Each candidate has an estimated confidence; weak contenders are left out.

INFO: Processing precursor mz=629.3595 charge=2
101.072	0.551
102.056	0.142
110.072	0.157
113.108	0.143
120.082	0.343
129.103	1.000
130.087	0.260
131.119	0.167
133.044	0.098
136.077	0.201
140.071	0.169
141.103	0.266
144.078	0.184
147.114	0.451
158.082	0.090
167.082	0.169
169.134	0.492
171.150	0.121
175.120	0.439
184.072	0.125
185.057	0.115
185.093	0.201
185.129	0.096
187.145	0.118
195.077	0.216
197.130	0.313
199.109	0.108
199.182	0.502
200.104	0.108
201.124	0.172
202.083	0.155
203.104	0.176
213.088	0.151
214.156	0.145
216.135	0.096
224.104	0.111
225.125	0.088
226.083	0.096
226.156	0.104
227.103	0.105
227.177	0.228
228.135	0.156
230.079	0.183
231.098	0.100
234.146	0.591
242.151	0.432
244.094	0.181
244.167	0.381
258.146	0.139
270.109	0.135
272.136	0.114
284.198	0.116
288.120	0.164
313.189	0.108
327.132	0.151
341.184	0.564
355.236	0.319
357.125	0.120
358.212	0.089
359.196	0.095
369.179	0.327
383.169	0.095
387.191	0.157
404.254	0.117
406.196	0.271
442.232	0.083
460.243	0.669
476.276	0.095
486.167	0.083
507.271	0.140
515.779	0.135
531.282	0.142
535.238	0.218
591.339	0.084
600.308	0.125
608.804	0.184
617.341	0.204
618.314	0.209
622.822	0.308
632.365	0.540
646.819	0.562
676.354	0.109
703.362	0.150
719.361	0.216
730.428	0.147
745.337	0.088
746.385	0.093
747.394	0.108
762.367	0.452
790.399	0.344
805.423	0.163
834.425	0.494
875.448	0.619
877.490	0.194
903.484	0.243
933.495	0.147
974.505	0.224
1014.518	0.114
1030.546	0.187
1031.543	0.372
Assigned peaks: 147.114 [y1], 234.146 [y2], 460.243 [y4], 531.282 [y5], 618.314 [y6], 719.361 [y7], 790.399 [y8], 903.484 [y9], 1031.543 [y10], 227.177 [b2], 355.236 [b3], 129.103 [y1-H2O], 130.087 [y1-NH3], 216.135 [y2-H2O], 442.232 [y4-H2O], 600.308 [y6-H2O], 387.191 [y8-NH3(2+)], 1014.518 [y10-NH3], 507.271 [y10-H2O(2+)], 199.182 [a2], 313.189 [internal-QLA], 101.072 [imm. Q], 102.056 [imm. E]
Suggested sequence: LLQLATSAPESK
P(correct): 0.99
Modified residues: none; Formula: C55H96N14O19; Calculated mass: 1256.6976 Da; Error: +5.4 ppm; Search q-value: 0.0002; From protein: Importin N-terminal domain-containing protein (CAALFM_C700340CA, A0A1D8PQJ7); Species: Candida albicans; Residues whose order the peaks leave open: P9-E10
Probable second peptide in the scan: NDPVSAAESIEK, 2+, precursor 630.31. Ions: 230.079 [b2], 327.132 [b3], 476.276 [y4], 676.354 [y6], 747.394 [y7], 834.425 [y8], 933.495 [y9], 1030.546 [y10]

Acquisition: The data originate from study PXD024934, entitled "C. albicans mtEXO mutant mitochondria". Species of origin: Candida albicans. Conditions of this sample: material: isolated mitochondria; extract: FASP trypsin digest. enzyme=trypsin. How were the spectra acquired? On LTQ Orbitrap Elite, using HCD.